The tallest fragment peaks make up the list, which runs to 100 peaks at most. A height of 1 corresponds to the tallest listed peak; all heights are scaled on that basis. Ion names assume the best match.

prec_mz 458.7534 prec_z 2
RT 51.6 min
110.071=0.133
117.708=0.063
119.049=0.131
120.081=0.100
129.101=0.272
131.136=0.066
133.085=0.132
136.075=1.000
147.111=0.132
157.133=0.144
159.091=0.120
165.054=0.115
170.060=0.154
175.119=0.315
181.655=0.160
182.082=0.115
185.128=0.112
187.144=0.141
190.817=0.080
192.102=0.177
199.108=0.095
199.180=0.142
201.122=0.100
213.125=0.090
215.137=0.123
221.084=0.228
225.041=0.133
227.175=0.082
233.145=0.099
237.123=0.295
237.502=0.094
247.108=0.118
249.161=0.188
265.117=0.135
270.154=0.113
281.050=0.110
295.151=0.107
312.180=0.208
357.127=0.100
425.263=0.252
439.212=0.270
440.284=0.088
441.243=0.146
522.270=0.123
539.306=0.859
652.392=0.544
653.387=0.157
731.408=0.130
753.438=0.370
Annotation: {"immonium Y": 136.08, "y4": 539.31, "y5": 652.39, "y6": 753.44, "y1": 175.12, "a2": 237.12, "y3": 425.26, "y2": 312.18, "internal-TI-CO": 187.14, "b2": 265.12, "immonium H": 110.07, "y4-NH3": 522.27, "internal-TI": 215.14, "b2-H2O": 247.11, "y4++": 270.15, "y2-NH3": 295.15}
Possible peptides:
- YTINLHR, 99%
Chemical formula: C41H65N13O11
Monoisotopic mass: 915.4926 Da
Error: -0.4 ppm
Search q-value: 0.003
Precursor neutral mass: 915.492 Da
Peptide ends: one end was not made by the enzyme

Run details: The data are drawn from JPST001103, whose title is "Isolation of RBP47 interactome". Source organism: Arabidopsis thaliana. For digestion, trypsin was used. Run on LTQ Orbitrap.